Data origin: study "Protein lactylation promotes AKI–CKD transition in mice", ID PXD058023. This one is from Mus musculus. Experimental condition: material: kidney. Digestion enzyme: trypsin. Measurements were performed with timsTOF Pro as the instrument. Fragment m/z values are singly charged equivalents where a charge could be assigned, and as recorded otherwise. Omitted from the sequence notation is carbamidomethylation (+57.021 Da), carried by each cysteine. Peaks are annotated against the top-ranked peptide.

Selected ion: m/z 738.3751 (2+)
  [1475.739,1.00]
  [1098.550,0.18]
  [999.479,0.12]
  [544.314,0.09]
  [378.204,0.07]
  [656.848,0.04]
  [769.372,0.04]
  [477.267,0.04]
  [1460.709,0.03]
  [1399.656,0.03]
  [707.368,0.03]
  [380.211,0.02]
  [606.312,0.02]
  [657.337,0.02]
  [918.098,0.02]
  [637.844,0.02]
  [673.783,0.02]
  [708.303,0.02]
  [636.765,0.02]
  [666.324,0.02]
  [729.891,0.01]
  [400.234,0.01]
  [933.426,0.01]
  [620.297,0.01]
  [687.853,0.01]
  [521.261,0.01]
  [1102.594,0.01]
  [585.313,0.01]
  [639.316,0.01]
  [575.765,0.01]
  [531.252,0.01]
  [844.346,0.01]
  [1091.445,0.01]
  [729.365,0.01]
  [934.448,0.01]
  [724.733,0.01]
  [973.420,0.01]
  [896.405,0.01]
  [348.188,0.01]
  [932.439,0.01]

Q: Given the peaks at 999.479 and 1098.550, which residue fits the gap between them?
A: Spacing 99.071 -> valine (V), residue mass 99.068.

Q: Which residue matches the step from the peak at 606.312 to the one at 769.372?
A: The distance between the peaks is 163.060, which fits the residue mass of tyrosine (Y), 163.063.

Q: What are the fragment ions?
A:
- 348.188: y4
- 378.204: b2
- 477.267: b3
- 544.314: y6
- 606.312: b4
- 656.848: y11^2
- 707.368: y7
- 729.365: prec-H2O^2
- 769.372: b5
- 932.439: b6
- 999.479: y9
- 1098.550: y10
- 1475.739: prec

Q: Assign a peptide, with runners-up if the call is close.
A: YK[+86.0368]VEYYPVSGGK (highly likely, 90%)

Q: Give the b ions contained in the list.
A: b2, b3, b4, b5 and b6.

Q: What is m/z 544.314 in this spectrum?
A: m/z 544.314 is due to y6, that is, the last 6 residues (PVSGGK), charge 1+.